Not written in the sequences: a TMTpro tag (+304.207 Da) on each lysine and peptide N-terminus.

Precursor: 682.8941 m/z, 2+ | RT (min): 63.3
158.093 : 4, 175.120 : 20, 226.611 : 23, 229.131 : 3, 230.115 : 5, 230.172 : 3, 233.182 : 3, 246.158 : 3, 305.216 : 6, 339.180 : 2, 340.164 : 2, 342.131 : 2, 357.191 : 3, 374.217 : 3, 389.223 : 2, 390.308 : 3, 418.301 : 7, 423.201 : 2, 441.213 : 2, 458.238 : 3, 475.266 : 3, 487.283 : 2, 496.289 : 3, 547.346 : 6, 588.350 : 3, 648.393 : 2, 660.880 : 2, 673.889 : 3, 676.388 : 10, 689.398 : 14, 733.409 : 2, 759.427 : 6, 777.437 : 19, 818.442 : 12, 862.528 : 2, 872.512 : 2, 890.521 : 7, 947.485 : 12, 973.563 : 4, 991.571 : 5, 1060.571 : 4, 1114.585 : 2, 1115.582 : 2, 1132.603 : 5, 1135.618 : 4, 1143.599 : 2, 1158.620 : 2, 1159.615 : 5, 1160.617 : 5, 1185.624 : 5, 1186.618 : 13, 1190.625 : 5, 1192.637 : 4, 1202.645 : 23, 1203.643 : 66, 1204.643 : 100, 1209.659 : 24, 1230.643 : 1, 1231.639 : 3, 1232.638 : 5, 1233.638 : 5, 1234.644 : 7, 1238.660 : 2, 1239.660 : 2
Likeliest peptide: LEETITQAR - high, 99%
Formula: C52[13C]7H102N14[15N]2O20
Mass error: +7.7 ppm
Bonds covered: 8 of 8
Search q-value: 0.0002
Protein: Voltage-dependent calcium channel subunit alpha-2/delta-1 (Cacna2d1, O08532)
Position in protein: 635-643
Measured neutral mass: 1363.774 Da
Fragment ions: y1 at 175.120, y2 at 246.158, y3 at 374.217, y4 at 475.266, y5 at 588.350, y6 at 689.398, y7 at 818.442, y8 at 947.485, b1 at 418.301, b2 at 547.346, b3 at 676.388, b4 at 777.437, b5 at 890.521, b6 at 991.571, y1-NH3 at 158.093, y2-NH3 at 229.131, y3-NH3 at 357.191, y4-NH3 at 458.238, b4-H2O at 759.427, b5-H2O at 872.512, b6-H2O at 973.563, a1 at 390.308, a3 at 648.393, a5 at 862.528, prec-H2O++ at 673.889, intact tag at 305.216

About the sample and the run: The biological source of the sample is Mus musculus. Conditions of this sample: run type: fraction series; material: neocortex; fraction: basic pH fraction 54. The peptides result from digestion with trypsin. Spectra from Orbitrap Exploris 480, fragmentation method HCD.